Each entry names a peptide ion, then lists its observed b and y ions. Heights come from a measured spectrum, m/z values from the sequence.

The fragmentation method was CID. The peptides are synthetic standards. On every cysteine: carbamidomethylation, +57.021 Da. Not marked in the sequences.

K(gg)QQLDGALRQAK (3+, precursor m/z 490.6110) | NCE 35
147.11 1 y1
186.11 1 b2++
218.15 1 y2
308.20 3 y5++
343.72 2 y6++
346.21 1 y3
371.20 9 b2
372.23 100 y7++
428.22 2 b7++
429.74 8 y8++
484.76 17 b8++
499.26 4 b3
502.31 3 y4
550.31 55 y10++
562.81 2 b9++
612.35 11 b4
614.34 19 y11++
615.39 11 y5
626.84 3 b10++
662.36 11 b11++
686.43 2 y6
727.37 21 b5
743.45 5 y7
855.43 2 b7
858.48 2 y8

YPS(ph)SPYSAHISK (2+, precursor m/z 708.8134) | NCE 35
234.14 13 y2
261.12 22 b2
321.68 2 y6++
347.23 18 y3
428.12 15 b3
451.74 27 y8++
484.29 20 y4
495.26 16 y9++
515.15 28 b4
535.70 10 b9++
555.32 13 y5
578.76 100 y10++
592.24 20 b10++
612.21 10 b5
627.28 30 y11++
635.76 16 b11++
642.36 45 y6
775.27 5 b6
805.42 22 y7
862.30 2 b7
902.47 69 y8
933.34 3 b8
989.51 41 y9
1070.40 12 b9
1156.50 18 y10
1183.48 22 b10
1253.56 2 y11
1270.51 4 b11

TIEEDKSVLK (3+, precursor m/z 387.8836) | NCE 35
147.11 1 y1
215.14 13 b2
260.20 1 y2
287.70 2 y5++
344.18 1 b3
345.21 12 y6++
409.73 2 y7++
446.30 2 y4
473.22 2 b4
474.26 100 y8++
530.80 15 y9++

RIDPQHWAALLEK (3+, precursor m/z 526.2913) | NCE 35
276.16 1 y2
374.20 16 b6++
385.22 65 b3
389.24 2 y3
415.74 1 y7++
467.24 12 b7++
482.27 2 b4
484.27 9 y8++
502.32 5 y4
538.28 8 b9++
573.36 5 y5
594.82 5 b10++
596.83 100 y10++
610.33 15 b5
644.40 17 y6
651.36 6 b11++
715.88 10 b12++
747.39 6 b6
830.48 17 y7
967.54 6 y8

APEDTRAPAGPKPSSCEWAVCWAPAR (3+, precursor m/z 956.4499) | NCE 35
343.21 25 y3
413.17 10 b4
414.25 29 y4
483.74 2 b10++
532.26 6 b11++
596.31 27 b12++
600.33 29 y5
644.84 12 b13++
670.32 40 b6
688.35 6 b14++
703.31 2 y11++
731.87 4 b15++
741.35 44 b7
746.83 6 y12++
760.36 100 y6
790.34 4 y13++
811.88 6 b16++
838.41 31 b8
859.42 73 y7
876.40 44 b17++
902.92 4 y15++
909.44 54 b9
930.46 88 y8
966.46 56 b10
969.44 8 b18++
979.95 15 y17++
1004.96 35 b19++
1015.47 6 y18++
1054.50 52 b20++
1063.52 23 b11
1099.52 27 y20++
1116.54 79 y9
1134.51 17 b21++
1177.57 10 y21++
1191.61 85 b12
1227.55 50 b22++
1245.58 29 y10
1263.07 56 b23++
1285.60 13 y23++
1347.12 8 b25++
1350.13 15 y24++
1405.61 23 y11
1492.65 19 y12
1579.68 12 y13
1676.73 96 y14
1804.83 2 y15

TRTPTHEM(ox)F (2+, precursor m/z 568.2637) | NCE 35
166.09 2 y1
258.16 8 b2
313.12 16 y2
347.69 10 b6++
359.20 5 b3
412.21 55 b7++
439.69 4 y7++
442.16 9 y3
485.72 100 b8++
557.30 21 b5
579.22 9 y4
680.27 4 y5
694.36 61 b6
777.32 7 y6
823.41 34 b7
878.37 11 y7
970.44 2 b8

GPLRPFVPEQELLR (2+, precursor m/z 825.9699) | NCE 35
268.17 2 b3
384.23 2 b7++
401.29 14 y3
424.27 23 b4
432.76 1 b8++
442.75 3 y7++
530.33 3 y4
561.31 3 b10++
565.81 1 y9++
614.34 2 y10++
625.83 7 b11++
658.39 33 y5
668.39 6 b6
682.37 6 b12++
692.39 23 y11++
748.93 6 y12++
767.46 38 b7
787.43 4 y6
797.46 20 y13++
864.51 1 b8
884.48 33 y7
983.55 8 y8
993.55 31 b9
1121.61 5 b10
1130.62 6 y9
1227.67 100 y10
1250.65 22 b11
1363.74 4 b12
1383.77 1 y11
1476.82 13 b13

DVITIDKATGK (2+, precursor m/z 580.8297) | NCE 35
204.13 4 y2
215.10 27 b2
305.18 6 y3
310.17 2 y6++
328.19 10 b3
366.72 3 y7++
376.22 8 y4
393.22 1 b7++
417.24 19 y8++
429.23 14 b4
473.78 100 y9++
504.31 28 y5
523.32 14 y10++
542.32 2 b5
619.34 37 y6
657.35 5 b6
732.43 38 y7
833.47 84 y8
856.48 3 b8
946.56 20 y9
957.53 5 b9
1014.55 2 b10